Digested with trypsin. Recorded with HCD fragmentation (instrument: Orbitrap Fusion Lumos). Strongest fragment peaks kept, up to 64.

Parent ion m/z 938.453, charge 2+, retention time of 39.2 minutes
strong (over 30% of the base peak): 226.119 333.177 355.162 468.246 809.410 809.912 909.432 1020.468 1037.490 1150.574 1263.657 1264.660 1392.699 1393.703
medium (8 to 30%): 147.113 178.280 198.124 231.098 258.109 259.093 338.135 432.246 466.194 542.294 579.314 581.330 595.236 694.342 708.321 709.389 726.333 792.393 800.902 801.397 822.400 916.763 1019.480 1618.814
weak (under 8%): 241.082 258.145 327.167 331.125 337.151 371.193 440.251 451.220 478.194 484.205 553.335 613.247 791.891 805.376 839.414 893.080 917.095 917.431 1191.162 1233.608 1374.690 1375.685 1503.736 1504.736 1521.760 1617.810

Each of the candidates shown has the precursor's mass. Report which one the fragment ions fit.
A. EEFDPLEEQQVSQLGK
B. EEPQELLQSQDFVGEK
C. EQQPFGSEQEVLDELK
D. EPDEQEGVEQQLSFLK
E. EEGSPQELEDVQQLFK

B, i.e. EEPQELLQSQDFVGEK. The counts of b and y ions that match are 4 for A, 18 for B, 5 for C, 1 for D and 4 for E.

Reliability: secure, 99%
Annotated peaks: 147.113 (y1) | 198.124 (int. PQ-CO) | 226.119 (int. PQ) | 231.098 (a2) | 241.082 (b2-H2O) | 258.109 (int. QE) | 258.145 (y2-H2O) | 259.093 (b2) | 331.125 (int. SQD) | 333.177 (y3) | 337.151 (int. EPQ-H2O) | 338.135 (b3-H2O) | 355.162 (int. EPQ) | 371.193 (int. QEL) | 432.246 (y4) | 466.194 (b4-H2O) | 468.246 (int. PQEL) | 478.194 (int. SQDF) | 484.205 (b4) | 579.314 (y5) | 581.330 (int. PQELL) | 595.236 (b5-H2O) | 613.247 (b5) | 694.342 (y6) | 708.321 (b6-H2O) | 709.389 (int. PQELLQ) | 726.333 (b6) | 800.902 (y14-NH3^2) | 801.397 (y14-NH3^2 iso1) | 805.376 (y7-NH3) | 809.410 (y14^2) | 822.400 (y7) | 839.414 (b7) | 909.432 (y8) | 1019.480 (y9-H2O) | 1020.468 (y9-NH3) | 1037.490 (y9) | 1150.574 (y10) | 1263.657 (y11) | 1264.660 (y11 iso1) | 1374.690 (y12-H2O) | 1375.685 (y12-NH3) | 1392.699 (y12) | 1393.703 (y12 iso1) | 1503.736 (y13-NH3) | 1504.736 (y13-NH3 iso1) | 1617.810 (y14)